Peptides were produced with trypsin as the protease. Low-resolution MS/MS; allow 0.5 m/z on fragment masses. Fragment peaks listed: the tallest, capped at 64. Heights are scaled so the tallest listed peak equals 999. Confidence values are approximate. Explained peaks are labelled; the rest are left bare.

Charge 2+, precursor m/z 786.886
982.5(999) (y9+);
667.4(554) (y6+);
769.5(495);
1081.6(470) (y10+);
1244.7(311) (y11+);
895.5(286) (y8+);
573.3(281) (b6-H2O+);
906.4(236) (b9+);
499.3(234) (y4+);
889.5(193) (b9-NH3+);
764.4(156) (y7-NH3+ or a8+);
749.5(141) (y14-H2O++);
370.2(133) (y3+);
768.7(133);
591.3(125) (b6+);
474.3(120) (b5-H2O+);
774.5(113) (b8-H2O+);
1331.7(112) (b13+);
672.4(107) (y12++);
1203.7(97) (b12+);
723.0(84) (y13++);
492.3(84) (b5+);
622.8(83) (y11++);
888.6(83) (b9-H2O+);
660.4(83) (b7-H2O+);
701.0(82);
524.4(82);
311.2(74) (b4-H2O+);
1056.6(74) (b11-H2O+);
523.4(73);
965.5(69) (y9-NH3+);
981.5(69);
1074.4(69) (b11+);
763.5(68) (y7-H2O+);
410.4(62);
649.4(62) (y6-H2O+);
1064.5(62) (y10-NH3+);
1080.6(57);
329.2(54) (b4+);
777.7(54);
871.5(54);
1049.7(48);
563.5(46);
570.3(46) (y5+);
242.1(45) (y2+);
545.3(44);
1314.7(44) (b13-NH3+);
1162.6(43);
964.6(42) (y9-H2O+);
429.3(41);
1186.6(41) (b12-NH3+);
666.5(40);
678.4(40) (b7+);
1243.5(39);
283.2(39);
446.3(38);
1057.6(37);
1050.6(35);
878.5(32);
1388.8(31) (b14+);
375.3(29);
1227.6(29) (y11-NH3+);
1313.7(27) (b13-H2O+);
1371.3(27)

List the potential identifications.
GATVYVSNNPAEQGR[Label:13C(6)15N(4)]
ID confidence: 99%

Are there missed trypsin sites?
It has none.